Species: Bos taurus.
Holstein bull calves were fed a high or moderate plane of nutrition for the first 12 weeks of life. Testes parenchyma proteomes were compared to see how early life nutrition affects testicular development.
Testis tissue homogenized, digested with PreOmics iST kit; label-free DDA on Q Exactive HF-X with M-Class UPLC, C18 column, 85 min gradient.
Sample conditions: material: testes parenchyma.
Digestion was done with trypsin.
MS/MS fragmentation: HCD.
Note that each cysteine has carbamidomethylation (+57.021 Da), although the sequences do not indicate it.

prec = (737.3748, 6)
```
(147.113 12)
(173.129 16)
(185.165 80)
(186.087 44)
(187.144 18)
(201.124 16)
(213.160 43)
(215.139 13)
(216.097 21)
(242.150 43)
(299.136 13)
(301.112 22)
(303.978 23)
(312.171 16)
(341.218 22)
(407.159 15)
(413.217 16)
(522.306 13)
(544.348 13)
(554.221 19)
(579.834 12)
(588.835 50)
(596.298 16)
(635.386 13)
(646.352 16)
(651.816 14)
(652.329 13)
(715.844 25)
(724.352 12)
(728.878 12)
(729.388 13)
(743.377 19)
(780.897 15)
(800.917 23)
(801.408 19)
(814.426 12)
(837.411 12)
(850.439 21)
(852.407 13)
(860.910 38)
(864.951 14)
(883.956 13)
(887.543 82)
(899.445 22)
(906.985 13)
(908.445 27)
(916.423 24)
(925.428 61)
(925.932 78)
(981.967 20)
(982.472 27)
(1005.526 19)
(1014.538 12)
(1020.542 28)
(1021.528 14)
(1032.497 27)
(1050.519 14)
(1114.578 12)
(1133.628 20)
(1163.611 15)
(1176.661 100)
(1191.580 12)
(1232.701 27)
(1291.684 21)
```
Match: LVSQGLEALHSEHQAVLQSLSQTIECLQQGGHEEGLVHEK, probability 90%
Precursor error: +2.9 ppm | Matched intensity: 42% | Bond coverage: 15 of 39 | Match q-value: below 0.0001 | Source protein: Kinesin light chain 4 (KLC4, Q2HJJ0) | Residues: 28-67 | Species: Bos taurus | Neutral mass: 4418.205 Da
Fragment annotation:
```
(147.113 12) "y1"
(173.129 16) "none"
(185.165 80) "a2"
(186.087 44) "none"
(187.144 18) "none"
(201.124 16) "none"
(213.160 43) "b2"
(215.139 13) "none"
(216.097 21) "none"
(242.150 43) "none"
(299.136 13) "none"
(301.112 22) "none"
(303.978 23) "none"
(312.171 16) "none"
(341.218 22) "VLQ internal"
(407.159 15) "none"
(413.217 16) "y3"
(522.306 13) "none"
(544.348 13) "none"
(554.221 19) "none"
(579.834 12) "none"
(588.835 50) "none"
(596.298 16) "y11++"
(635.386 13) "none"
(646.352 16) "none"
(651.816 14) "y12-NH3++"
(652.329 13) "none"
(715.844 25) "y13-NH3++"
(724.352 12) "y13++"
(728.878 12) "none"
(729.388 13) "none"
(743.377 19) "none"
(780.897 15) "y14++"
(800.917 23) "b15++"
(801.408 19) "none"
(814.426 12) "none"
(837.411 12) "none"
(850.439 21) "b16++"
(852.407 13) "y15-NH3++"
(860.910 38) "y15++"
(864.951 14) "none"
(883.956 13) "none"
(887.543 82) "none"
(899.445 22) "none"
(906.985 13) "b17++"
(908.445 27) "none"
(916.423 24) "y16-H2O++"
(925.428 61) "y16++"
(925.932 78) "y16++ isotope"
(981.967 20) "y17++"
(982.472 27) "y17++ isotope"
(1005.526 19) "b19-H2O++"
(1014.538 12) "b19++"
(1020.542 28) "none"
(1021.528 14) "none"
(1032.497 27) "y18++"
(1050.519 14) "none"
(1114.578 12) "b21++"
(1133.628 20) "none"
(1163.611 15) "none"
(1176.661 100) "none"
(1191.580 12) "y11"
(1232.701 27) "none"
(1291.684 21) "none"
```